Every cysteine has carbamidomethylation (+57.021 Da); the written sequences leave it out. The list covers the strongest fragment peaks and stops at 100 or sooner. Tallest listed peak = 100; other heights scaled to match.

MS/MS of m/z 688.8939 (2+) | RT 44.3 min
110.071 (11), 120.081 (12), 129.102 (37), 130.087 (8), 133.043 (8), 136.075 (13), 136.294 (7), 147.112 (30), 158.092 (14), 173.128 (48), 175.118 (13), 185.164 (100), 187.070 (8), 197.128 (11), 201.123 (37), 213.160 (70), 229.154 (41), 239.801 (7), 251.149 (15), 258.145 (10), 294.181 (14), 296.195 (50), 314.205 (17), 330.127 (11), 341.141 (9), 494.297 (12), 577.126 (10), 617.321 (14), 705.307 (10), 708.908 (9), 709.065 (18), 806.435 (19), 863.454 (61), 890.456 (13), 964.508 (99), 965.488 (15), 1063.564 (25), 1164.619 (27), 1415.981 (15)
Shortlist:
1. IVTVTGPTNSIFK | 0.99
Monoisotopic mass: 1375.7711 Da
Explained intensity: 71%
Taxon: Apis mellifera
Residues whose order the peaks leave open: I1-V2, P7-N9, S10-I11
Interpreted peaks: 147.112 [y1]; 294.181 [y2]; 494.297 [y4]; 806.435 [y7]; 863.454 [y8]; 964.508 [y9]; 1063.564 [y10]; 1164.619 [y11]; 213.160 [b2]; 314.205 [b3]; 129.102 [y1-H2O]; 130.087 [y1-NH3]; 296.195 [b3-H2O]; 185.164 [a2]; 173.128 [int(VT-CO)]; 201.123 [int(VT)]; 258.145 [int(VTG)]; 120.081 [immonium F]

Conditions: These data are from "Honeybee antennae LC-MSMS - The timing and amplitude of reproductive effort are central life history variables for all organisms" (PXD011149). Derived from Apis mellifera. Proteins were proteolysed with trypsin. Data acquired on Q Exactive.